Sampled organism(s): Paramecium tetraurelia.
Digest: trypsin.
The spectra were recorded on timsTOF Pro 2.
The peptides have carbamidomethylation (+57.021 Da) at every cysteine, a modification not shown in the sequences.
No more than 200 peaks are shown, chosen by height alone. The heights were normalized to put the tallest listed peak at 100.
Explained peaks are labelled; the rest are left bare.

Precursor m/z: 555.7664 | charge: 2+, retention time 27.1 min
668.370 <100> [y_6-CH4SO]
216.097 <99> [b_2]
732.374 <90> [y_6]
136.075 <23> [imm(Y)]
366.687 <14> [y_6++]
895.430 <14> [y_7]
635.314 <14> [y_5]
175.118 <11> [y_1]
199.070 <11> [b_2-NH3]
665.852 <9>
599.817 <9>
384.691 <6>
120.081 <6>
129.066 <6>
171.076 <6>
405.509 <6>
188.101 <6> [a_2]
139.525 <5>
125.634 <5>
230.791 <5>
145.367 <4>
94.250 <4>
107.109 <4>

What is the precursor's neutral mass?
The calculation (m/z − 1.00728) × 2 returns 1109.518 Da.

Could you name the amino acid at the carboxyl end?
Arginine, written R.

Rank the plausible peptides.
TNYPAM(ox)LER - 99%

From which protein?
ATP synthase subunit alpha (GSPATT00013628001, A0D564), residues 572 to 580 (not unique: other genes encoding it, 4).

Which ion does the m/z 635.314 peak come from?
At m/z 635.314 the ion is y_5, which denotes the last 5 residues (AMLER), charge 1+.

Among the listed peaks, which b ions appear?
b2.